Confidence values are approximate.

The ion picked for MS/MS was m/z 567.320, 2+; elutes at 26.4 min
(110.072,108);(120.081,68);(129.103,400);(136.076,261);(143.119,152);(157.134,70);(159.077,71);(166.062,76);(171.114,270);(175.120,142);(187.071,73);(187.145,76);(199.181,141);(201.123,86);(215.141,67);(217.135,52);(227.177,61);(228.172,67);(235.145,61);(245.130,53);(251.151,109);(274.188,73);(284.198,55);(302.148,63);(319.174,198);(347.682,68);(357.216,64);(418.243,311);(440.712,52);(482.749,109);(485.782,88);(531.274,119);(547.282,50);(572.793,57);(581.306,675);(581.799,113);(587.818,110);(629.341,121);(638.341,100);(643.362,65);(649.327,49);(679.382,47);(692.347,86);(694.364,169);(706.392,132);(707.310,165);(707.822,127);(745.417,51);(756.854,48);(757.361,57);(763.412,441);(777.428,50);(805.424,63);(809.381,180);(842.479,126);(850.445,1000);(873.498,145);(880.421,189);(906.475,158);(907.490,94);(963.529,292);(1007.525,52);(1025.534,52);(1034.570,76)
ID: VAISGGFVEVR
Certainty: near certain, 99%
Lower-ranked matches: nothing close
PTMs: none | Chemical formula: C51H84N14O15 | Theoretical neutral mass: 1132.6241 Da | Share of listed intensity explained: 31% | Cleavages seen: 7 of 10 | Precursor neutral mass: 1132.625 Da | Order taken from the database: G6-E9
Annotation:
(110.072,108) [?];(120.081,68) [imm(F)];(129.103,400) [?];(136.076,261) [?];(143.119,152) [a2];(157.134,70) [?];(159.077,71) [?];(166.062,76) [?];(171.114,270) [b2];(175.120,142) [y1];(187.071,73) [?];(187.145,76) [?];(199.181,141) [?];(201.123,86) [?];(215.141,67) [?];(217.135,52) [?];(227.177,61) [?];(228.172,67) [?];(235.145,61) [?];(245.130,53) [?];(251.151,109) [?];(274.188,73) [y2];(284.198,55) [b3];(302.148,63) [?];(319.174,198) [?];(347.682,68) [?];(357.216,64) [?];(418.243,311) [?];(440.712,52) [?];(482.749,109) [?];(485.782,88) [?];(531.274,119) [?];(547.282,50) [?];(572.793,57) [?];(581.306,675) [?];(581.799,113) [?];(587.818,110) [?];(629.341,121) [?];(638.341,100) [?];(643.362,65) [?];(649.327,49) [?];(679.382,47) [?];(692.347,86) [?];(694.364,169) [?];(706.392,132) [y6];(707.310,165) [?];(707.822,127) [?];(745.417,51) [?];(756.854,48) [?];(757.361,57) [?];(763.412,441) [y7];(777.428,50) [?];(805.424,63) [?];(809.381,180) [?];(842.479,126) [?];(850.445,1000) [y8];(873.498,145) [?];(880.421,189) [?];(906.475,158) [?];(907.490,94) [?];(963.529,292) [y9];(1007.525,52) [?];(1025.534,52) [?];(1034.570,76) [y10]

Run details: Organism of origin: Desulfofundulus sp. TPOSR. Conditions of this sample: strain: TPOSR (DSM 110707); genome: GCF_011393055.1; material: cells; treatment: lactate (20 mM) as electron donor; time: mid-exponential phase. Digestion: trypsin. Acquired on Orbitrap Exploris 480 with HCD.